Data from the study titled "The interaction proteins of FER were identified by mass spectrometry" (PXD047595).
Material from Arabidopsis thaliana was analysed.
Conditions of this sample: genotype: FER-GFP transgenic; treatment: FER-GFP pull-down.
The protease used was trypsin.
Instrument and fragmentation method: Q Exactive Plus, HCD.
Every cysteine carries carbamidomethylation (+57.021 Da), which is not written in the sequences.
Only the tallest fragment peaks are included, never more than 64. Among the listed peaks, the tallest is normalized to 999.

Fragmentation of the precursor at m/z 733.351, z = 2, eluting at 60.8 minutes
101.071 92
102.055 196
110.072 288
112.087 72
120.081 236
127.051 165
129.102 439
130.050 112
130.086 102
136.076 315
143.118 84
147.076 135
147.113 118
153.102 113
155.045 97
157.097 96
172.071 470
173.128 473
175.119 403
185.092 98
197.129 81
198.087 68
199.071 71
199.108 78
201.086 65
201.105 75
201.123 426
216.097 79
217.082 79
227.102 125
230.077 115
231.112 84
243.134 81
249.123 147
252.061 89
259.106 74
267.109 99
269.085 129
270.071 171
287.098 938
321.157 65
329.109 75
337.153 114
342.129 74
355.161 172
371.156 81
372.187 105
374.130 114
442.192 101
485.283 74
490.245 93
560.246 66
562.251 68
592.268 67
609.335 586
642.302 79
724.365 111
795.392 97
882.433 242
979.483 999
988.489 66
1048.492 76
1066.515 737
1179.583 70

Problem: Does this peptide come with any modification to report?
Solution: No modifications to list.

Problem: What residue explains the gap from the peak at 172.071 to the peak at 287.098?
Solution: For a gap of 115.027, the match is aspartate (D), with residue mass 115.027.

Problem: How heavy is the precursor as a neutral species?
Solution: Mass (neutral) 1464.687 Da, computed as (m/z − 1.00728) × 2.

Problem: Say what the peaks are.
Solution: 175.119: y1 +R, 609.335: y5, 724.365: y6 +D, 795.392: y7 +A, 882.433: y8 +S, 979.483: y9 +P, 490.245: y9 2+, 1066.515: y10 +S, 172.071: b2 +GN, 287.098: b3 +D, 321.157: y2-NH3, 155.045: b2-NH3, 269.085: b3-H2O, 270.071: b3-NH3, 259.106: a3, 157.097: int. SP-CO, 173.128: int. IS-CO, 185.092: int. SP, 199.071: int. DT-H2O, 201.123: int. IS, 217.082: int. DT, 230.077: int. ND, 371.156: int. PSAD, 112.087: immonium R-NH3, 136.076: immonium Y

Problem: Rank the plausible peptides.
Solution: GNDISPSADTGLYR (0.99)